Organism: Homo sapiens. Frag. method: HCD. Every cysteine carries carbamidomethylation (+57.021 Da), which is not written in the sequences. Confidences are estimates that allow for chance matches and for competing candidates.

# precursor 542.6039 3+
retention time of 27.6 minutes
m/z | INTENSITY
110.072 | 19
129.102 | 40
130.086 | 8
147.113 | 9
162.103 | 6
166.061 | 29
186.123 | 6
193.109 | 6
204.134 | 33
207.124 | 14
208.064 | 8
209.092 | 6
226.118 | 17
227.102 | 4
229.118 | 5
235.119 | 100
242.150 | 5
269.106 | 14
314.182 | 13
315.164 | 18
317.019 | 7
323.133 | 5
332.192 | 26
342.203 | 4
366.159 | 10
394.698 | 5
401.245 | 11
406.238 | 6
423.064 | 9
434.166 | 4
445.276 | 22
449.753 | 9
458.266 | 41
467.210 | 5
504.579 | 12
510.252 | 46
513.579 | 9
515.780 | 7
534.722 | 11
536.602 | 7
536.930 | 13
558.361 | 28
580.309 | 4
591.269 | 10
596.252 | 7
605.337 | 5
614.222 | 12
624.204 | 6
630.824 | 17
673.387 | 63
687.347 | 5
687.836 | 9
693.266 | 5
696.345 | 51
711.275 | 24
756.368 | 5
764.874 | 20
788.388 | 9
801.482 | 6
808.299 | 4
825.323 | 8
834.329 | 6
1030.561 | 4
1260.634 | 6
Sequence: PHMTEDNKDLIQGK (confident)
Mods: none; Molecular formula: C68H112N20O24S; Calculated mass: 1624.7879 Da; Precursor mass error: +1.2 ppm; Share of listed intensity explained: 81%; Protein: Protein disulfide-isomerase A3 (PDIA3, P30101); Protein positions: 245-258; Neutral mass: 1624.790 Da
Assigned peaks: 110.072 [H immonium], 129.102 [y1-H2O], 130.086 [y1-NH3], 147.113 [y1], 186.123 [y2-H2O], 204.134 [y2], 207.124 [a2], 229.118 [internal-DL], 235.119 [b2], 242.150 [internal-IQ], 269.106 [internal-HM], 314.182 [y3-H2O], 315.164 [y3-NH3], 332.192 [y3], 342.203 [internal-DLI], 366.159 [b3], 401.245 [y7++], 445.276 [y4], 449.753 [y8-NH3++], 458.266 [y8++], 467.210 [b4], 510.252 [y13+++], 515.780 [y9++], 534.722 [b9++], 536.602 [p-H2O+++], 536.930 [p-NH3+++], 558.361 [y5], 591.269 [b10++], 596.252 [b5], 630.824 [y11++], 673.387 [y6], 687.836 [y12-NH3++], 693.266 [b6-H2O], 696.345 [y12++], 711.275 [b6], 756.368 [y13-NH3++], 764.874 [y13++], 801.482 [y7], 808.299 [b7-NH3], 825.323 [b7], 1030.561 [y9], 1260.634 [y11]